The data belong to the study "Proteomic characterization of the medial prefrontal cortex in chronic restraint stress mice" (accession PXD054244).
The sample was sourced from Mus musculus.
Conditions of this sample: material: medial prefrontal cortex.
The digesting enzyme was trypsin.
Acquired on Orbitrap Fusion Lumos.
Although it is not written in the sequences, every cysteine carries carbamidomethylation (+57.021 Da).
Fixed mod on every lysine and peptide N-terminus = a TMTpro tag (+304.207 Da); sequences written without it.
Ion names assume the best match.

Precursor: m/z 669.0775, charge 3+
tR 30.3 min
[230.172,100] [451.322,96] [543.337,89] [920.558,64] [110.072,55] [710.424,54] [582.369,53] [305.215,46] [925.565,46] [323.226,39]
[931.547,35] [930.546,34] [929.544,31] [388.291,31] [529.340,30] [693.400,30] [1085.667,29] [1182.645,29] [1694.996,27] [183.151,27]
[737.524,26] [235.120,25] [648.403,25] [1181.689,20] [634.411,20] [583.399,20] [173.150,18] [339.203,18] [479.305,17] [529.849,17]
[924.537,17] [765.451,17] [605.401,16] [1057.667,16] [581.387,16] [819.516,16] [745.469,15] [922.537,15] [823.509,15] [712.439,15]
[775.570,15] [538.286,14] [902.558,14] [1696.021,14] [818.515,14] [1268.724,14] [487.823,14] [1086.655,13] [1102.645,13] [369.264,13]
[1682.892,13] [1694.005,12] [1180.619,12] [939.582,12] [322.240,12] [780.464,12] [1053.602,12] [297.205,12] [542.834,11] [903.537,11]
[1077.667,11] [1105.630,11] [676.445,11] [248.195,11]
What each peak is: 305.215: intact tag | 339.203: QPI internal | 369.264: b1^2 | 451.322: y1 | 479.305: b3^2 | 543.337: b4^2 | 582.369: y2 | 648.403: b6^2 | 693.400: y3-NH3 | 710.424: y3 | 712.439: b7^2 | 737.524: b1 | 823.509: y4 | 903.537: y5-NH3 | 920.558: y5 | 939.582: b3-H2O | 1057.667: a4 | 1085.667: b4 | 1105.630: y7 | 1268.724: y8
Best match: KYGQPIQMK [very high]
Theoretical neutral mass: 2004.2012 Da
Error: +4.7 ppm
Matched intensity: 41%
Cleavages seen: 8 of 8
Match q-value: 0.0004
Protein match: Heat shock 70 kDa protein 4L (Hspa4l, P48722)
Neutral mass: 2004.211 Da
Stretches of unproven order: none